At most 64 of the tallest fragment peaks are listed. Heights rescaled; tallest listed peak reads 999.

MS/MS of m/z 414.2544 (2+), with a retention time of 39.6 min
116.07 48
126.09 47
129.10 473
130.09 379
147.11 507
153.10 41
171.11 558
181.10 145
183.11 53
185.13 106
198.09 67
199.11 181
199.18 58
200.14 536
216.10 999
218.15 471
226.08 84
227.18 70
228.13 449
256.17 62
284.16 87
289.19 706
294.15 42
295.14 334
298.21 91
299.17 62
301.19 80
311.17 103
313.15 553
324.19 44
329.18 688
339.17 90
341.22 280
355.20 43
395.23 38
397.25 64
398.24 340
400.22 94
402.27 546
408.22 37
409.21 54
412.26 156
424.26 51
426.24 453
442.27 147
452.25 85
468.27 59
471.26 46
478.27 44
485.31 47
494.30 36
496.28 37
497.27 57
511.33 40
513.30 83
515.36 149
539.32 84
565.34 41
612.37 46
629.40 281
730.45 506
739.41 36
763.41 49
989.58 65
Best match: PTNIIAAK, secure
Cleavages seen: 7 of 7
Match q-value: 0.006
Protein's organism: Homo sapiens
Assignments: 216.10 internal-TN | 289.19 y3 | 329.18 internal-TNI | 171.11 a2 | 313.15 b3 | 402.27 y4 | 200.14 y2-H2O | 147.11 y1 | 730.45 y7 | 129.10 y1-H2O | 218.15 y2 | 426.24 b4 | 228.13 internal-NI | 130.09 y1-NH3 | 398.24 a4 | 295.14 b3-H2O | 629.40 y6 | 341.22 internal-NII | 199.11 b2 | 412.26 internal-NIIA | 515.36 y5 | 442.27 internal-TNII | 181.10 b2-H2O | 185.13 internal-IA | 311.17 internal-TNI-H2O | 298.21 internal-IIA | 539.32 b5 | 227.18 internal-II | 198.09 internal-TN-H2O | 256.17 internal-IAA | 199.18 internal-II-CO | 409.21 b4-NH3 | 612.37 y6-NH3 | 511.33 a5 | 408.22 b4-H2O

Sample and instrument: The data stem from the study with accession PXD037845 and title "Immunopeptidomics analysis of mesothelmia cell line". Taxon: Homo sapiens. The peptides were not produced by a protease digestion step. The experiment used Orbitrap Fusion as its mass spectrometer.